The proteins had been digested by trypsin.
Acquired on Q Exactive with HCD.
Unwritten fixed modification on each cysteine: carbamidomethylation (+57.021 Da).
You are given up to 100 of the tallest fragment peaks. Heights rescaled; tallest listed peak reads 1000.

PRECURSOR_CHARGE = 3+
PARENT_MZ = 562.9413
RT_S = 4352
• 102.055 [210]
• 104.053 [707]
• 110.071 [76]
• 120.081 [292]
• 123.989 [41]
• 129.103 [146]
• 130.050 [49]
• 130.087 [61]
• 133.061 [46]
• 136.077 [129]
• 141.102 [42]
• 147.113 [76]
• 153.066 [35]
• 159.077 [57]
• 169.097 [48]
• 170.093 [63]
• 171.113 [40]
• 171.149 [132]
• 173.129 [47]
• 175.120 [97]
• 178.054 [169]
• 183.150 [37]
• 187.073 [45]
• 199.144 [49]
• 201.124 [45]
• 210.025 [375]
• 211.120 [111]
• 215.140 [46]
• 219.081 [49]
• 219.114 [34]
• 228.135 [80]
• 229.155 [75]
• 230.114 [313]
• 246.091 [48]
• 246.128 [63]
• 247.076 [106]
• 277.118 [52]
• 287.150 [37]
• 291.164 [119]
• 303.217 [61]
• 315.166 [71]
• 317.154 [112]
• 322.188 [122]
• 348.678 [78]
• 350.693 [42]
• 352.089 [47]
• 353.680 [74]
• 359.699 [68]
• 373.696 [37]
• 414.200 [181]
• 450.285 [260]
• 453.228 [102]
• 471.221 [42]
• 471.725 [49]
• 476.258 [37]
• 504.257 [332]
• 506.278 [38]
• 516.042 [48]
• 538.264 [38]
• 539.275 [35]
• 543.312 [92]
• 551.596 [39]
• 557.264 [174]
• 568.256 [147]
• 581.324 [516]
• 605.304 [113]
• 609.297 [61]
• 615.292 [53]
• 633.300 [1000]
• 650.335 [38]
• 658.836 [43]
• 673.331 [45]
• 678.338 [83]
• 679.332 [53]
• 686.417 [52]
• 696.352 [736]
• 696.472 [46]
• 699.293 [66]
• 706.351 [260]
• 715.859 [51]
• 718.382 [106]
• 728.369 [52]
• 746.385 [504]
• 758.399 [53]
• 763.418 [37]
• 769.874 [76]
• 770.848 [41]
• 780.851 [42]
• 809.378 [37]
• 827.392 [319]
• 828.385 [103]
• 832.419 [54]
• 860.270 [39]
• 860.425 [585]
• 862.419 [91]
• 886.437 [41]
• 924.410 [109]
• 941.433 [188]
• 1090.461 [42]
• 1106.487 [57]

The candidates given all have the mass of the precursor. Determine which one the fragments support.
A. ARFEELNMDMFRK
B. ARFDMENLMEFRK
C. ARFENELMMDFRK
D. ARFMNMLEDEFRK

Selected: A, ARFEELNMDMFRK. Matching the b and y ions to the spectrum gives 19 for A, 4 for B, 10 for C and 4 for D.

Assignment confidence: confident
Peak labels: 102.055 (imm E); 104.053 (imm M); 120.081 (imm F); 129.103 (y1-H2O); 130.087 (y1-NH3); 147.113 (y1); 211.120 (b2-NH3); 219.081 (MD-CO internal); 228.135 (LN internal); 246.091 (NM internal); 247.076 (MD internal); 277.118 (FE internal); 291.164 (y4^2); 303.217 (y2); 317.154 (b5^2); 348.678 (y5^2); 373.696 (b6^2); 414.200 (y6^2); 450.285 (y3); 471.221 (y7^2); 471.725 (y7^2 isotope); 504.257 (b4); 557.264 (parent-NH3^3); 581.324 (y4); 605.304 (a5); 615.292 (b5-H2O); 633.300 (b5); 678.338 (y5-H2O); 679.332 (y5-NH3); 696.352 (y5); 728.369 (b6-H2O); 746.385 (b6); 770.848 (b12^2); 809.378 (y6-H2O); 827.392 (y6); 860.425 (b7); 924.410 (y7-NH3); 941.433 (y7); 1106.487 (b9)